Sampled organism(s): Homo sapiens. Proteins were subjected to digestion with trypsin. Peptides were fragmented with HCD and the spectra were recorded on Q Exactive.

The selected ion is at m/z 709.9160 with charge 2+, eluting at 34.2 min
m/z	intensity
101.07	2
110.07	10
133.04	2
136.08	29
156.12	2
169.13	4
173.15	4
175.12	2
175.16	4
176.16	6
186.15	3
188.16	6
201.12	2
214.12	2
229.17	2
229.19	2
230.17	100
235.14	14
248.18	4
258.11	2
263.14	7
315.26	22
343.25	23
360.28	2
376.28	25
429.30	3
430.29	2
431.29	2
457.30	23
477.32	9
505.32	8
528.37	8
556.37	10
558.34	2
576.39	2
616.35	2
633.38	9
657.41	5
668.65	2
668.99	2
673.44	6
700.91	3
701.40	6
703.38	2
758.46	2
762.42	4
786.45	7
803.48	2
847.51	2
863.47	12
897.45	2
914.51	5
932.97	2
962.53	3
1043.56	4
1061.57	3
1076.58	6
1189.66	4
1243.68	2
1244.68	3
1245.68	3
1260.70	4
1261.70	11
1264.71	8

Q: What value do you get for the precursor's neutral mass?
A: From (m/z − 1.00728) × 2 we get 1417.817 Da.

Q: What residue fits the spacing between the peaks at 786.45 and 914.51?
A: A gap of 128.06 fits glutamine (Q), residue mass 128.06.

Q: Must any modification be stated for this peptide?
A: Yes. To report: a TMT 6/10/11-plex tag on the N-terminus and a TMT 6/10/11-plex tag on K8.

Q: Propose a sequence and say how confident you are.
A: (tmt)-LNVTEQEK(tmt) (very strong)

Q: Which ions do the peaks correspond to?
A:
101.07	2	Imm-Q
110.07	10	unassigned
133.04	2	unassigned
136.08	29	unassigned
156.12	2	unassigned
169.13	4	unassigned
173.15	4	unassigned
175.12	2	unassigned
175.16	4	unassigned
176.16	6	unassigned
186.15	3	unassigned
188.16	6	unassigned
201.12	2	unassigned
214.12	2	unassigned
229.17	2	unassigned
229.19	2	unassigned
230.17	100	intact tag
235.14	14	unassigned
248.18	4	unassigned
258.11	2	unassigned
263.14	7	unassigned
315.26	22	a1+
343.25	23	b1+
360.28	2	unassigned
376.28	25	y1+
429.30	3	a2+
430.29	2	unassigned
431.29	2	unassigned
457.30	23	b2+
477.32	9	unassigned
505.32	8	y2+
528.37	8	a3+
556.37	10	b3+
558.34	2	unassigned
576.39	2	unassigned
616.35	2	y3-NH3+
633.38	9	y3+
657.41	5	b4+
668.65	2	unassigned
668.99	2	unassigned
673.44	6	unassigned
700.91	3	precursor-H2O++
701.40	6	precursor-NH3++
703.38	2	unassigned
758.46	2	a5+
762.42	4	y4+
786.45	7	b5+
803.48	2	unassigned
847.51	2	unassigned
863.47	12	y5+
897.45	2	unassigned
914.51	5	b6+
932.97	2	unassigned
962.53	3	y6+
1043.56	4	b7+
1061.57	3	unassigned
1076.58	6	y7+
1189.66	4	unassigned
1243.68	2	unassigned
1244.68	3	unassigned
1245.68	3	unassigned
1260.70	4	unassigned
1261.70	11	unassigned
1264.71	8	unassigned

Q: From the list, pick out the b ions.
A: b1, b2, b3, b4, b5, b6 and b7.

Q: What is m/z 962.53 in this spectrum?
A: Peak at m/z 962.53, assigned y6+: the last 6 residues (VTEQEK), charge 1+.

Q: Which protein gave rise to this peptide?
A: Alpha-enolase (ENO1, P06733), residues 82 to 89.